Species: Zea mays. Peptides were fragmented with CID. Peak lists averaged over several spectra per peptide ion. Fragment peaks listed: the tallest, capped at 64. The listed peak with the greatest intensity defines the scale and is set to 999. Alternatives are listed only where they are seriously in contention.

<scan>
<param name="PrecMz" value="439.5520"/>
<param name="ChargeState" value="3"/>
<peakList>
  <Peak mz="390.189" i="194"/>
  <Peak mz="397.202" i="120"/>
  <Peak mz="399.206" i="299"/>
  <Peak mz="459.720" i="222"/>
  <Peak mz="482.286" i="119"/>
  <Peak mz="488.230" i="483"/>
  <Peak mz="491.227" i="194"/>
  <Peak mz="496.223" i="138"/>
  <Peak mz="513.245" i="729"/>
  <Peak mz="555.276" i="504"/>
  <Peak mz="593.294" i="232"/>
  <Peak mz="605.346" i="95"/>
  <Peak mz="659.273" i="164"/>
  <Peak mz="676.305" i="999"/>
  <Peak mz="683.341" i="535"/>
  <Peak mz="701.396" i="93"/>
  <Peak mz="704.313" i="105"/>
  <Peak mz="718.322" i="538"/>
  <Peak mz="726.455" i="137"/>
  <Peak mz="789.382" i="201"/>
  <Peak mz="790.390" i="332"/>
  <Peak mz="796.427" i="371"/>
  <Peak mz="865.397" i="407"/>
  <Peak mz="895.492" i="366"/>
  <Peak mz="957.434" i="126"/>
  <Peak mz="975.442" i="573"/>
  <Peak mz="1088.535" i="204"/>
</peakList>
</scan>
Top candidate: MPLGELYNHSR
Match confidence: 0.99
Also possible: none close
Modified residues: none
Chemical formula: C57H89N17O17S
Intensity explained: 53%
Bonds covered: 7 of 10
Residues whose order the peaks leave open: N8-R11
Peaks accounted for: PLGE internal 397.202 | b4 399.206 | y7(2+) 459.720 | y8(2+) 488.230 | y4-17 496.223 | y4 513.245 | y10(2+) 593.294 | y5-17 659.273 | y5 676.305 | y6 789.382 | y8-18 957.434 | y8 975.442 | y9 1088.535